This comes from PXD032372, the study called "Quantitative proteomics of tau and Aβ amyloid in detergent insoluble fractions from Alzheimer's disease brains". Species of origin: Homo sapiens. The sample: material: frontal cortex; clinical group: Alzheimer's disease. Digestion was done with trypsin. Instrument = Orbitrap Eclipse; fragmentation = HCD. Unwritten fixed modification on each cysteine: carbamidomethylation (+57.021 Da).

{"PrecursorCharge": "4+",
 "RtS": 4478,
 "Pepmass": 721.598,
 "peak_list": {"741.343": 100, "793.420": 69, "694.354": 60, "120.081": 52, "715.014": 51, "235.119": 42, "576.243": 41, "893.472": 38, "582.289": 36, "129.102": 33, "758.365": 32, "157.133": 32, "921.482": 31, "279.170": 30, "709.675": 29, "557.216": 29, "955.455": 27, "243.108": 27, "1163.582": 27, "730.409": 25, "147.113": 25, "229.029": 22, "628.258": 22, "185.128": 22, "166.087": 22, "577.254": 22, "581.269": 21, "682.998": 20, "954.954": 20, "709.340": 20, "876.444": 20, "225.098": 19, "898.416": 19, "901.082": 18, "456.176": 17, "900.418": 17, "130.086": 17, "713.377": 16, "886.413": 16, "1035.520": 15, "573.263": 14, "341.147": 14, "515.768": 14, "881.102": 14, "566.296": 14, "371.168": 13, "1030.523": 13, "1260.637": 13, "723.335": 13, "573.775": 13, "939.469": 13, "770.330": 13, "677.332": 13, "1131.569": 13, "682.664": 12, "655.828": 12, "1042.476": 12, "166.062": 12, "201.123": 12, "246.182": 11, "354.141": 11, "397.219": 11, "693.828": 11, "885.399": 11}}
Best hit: LATDKN[Ammonia-loss]DPHLCDFIETHYLNEQVK
Assignment confidence: 65%
Assignments:
y1	147.113
y2	246.182
y6	730.409
y7	893.472
y8	1030.523
y8^2+	515.768
y9	1131.569
y9^2+	566.296
y10	1260.637
y14^2+	898.416
y15^2+	954.954
y16^3+	682.664
y17^3+	715.014
y22^3+	900.418
b2	185.128
b7	741.343
b7^2+	371.168
y1-H2O	129.102
y1-NH3	130.086
y6-NH3	713.377
y7-NH3	876.444
b7-H2O	723.335
a2	157.133
int DKN[Ammonia-loss]	341.147
int PHLCDF	770.330
immonium F	120.081
y16^3+ isotope	682.998
y15^2+ isotope	955.455